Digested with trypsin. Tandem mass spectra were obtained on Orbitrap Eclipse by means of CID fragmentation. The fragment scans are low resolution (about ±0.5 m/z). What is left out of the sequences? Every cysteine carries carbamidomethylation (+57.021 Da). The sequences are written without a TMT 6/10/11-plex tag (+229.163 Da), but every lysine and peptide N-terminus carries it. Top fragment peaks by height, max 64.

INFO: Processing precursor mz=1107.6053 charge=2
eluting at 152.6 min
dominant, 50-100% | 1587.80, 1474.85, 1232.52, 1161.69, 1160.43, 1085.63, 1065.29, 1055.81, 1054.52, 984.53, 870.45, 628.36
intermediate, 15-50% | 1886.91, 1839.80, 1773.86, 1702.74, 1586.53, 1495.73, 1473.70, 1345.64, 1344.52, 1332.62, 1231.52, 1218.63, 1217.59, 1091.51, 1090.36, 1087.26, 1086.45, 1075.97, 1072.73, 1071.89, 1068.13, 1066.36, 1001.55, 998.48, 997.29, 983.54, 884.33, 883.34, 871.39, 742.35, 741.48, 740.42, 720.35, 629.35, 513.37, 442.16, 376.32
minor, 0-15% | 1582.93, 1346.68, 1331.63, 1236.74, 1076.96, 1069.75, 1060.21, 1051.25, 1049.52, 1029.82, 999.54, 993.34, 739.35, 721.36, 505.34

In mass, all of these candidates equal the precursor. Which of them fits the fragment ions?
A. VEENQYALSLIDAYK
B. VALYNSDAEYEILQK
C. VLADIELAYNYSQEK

The answer is C.

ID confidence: confident
Fragment ions: 376.32 (y1), 505.34 (y2), 720.35 (y4), 883.34 (y5), 997.29 (y6), 1160.43 (y7), 1231.52 (y8), 1344.52 (y9), 1473.70 (y10), 442.16 (b2), 513.37 (b3), 628.36 (b4), 870.45 (b6), 983.54 (b7), 1054.52 (b8), 1217.59 (b9), 1331.63 (b10), 629.35 (b4 isotope), 721.36 (y4 isotope), 871.39 (b6 isotope)